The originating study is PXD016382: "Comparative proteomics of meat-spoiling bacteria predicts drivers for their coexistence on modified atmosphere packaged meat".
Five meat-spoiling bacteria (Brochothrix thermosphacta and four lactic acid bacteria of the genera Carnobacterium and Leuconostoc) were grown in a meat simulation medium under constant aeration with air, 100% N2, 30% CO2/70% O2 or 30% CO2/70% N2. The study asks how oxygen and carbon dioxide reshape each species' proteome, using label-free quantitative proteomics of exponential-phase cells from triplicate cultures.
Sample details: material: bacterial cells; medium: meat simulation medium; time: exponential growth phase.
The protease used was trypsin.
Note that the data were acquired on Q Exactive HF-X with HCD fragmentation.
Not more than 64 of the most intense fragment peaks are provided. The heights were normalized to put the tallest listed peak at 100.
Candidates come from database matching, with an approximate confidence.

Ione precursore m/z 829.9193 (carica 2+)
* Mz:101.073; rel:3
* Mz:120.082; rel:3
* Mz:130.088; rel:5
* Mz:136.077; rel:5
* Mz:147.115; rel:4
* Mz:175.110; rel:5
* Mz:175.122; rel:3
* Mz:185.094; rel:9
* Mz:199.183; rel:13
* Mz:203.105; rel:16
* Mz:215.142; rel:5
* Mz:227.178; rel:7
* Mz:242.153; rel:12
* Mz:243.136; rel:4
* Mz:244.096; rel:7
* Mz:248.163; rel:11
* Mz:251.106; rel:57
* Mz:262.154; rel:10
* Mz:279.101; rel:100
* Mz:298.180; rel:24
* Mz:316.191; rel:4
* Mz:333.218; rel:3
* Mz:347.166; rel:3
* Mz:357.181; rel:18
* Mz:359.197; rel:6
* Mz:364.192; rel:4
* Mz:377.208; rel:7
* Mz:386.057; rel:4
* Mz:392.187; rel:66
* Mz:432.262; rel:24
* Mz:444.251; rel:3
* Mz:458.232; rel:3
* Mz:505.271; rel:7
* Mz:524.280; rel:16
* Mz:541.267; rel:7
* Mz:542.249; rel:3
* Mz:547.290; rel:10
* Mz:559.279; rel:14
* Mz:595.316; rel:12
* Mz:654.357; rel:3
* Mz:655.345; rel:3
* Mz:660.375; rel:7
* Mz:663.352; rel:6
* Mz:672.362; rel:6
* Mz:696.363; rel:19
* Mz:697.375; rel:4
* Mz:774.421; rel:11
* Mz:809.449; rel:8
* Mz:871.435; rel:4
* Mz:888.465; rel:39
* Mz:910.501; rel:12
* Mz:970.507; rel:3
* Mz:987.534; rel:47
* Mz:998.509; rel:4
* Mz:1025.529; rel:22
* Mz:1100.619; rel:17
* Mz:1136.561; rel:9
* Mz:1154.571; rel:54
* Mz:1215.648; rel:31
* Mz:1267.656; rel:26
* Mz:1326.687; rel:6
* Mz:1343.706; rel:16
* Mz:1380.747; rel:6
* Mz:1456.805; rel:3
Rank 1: DYLIEDTLTAFETK - 99%
Elemental formula: C75H115N15O27
Monoisotopic mass: 1657.8087 Da
Mass error: +9.3 ppm
Source protein: Choloylglycine hydrolase family protein (RAK27_09090, A0AAW9K201)
Residues: 36-49
Order not fixed by the main ion series: D1-Y2
Peaks accounted for: 120.082 imm. F; 130.088 y1-NH3; 136.077 imm. Y; 147.115 y1; 199.183 LI-CO internal; 215.142 TL internal; 227.178 LI internal; 243.136 IE internal; 248.163 y2; 251.106 a2; 279.101 b2; 359.197 y3-H2O; 364.192 a3; 377.208 y3; 392.187 b3; 505.271 b4; 524.280 y4; 595.316 y5; 696.363 y6; 809.449 y7; 910.501 y8; 1025.529 y9; 1136.561 y10-H2O; 1154.571 y10; 1267.656 y11; 1380.747 y12
Likely co-fragmented peptide: TTIQDIVNNLDGLSR, charge 2, m/z 829.95; its peaks: 175.122 y1; 203.105 b2; 262.154 y2; 316.191 b3; 432.262 y4; 444.251 b4; 547.290 y5; 559.279 b5; 660.375 y6; 672.362 b6; 774.421 y7; 888.465 y8; 987.534 y9; 1100.619 y10; 1215.648 y11; 1343.706 y12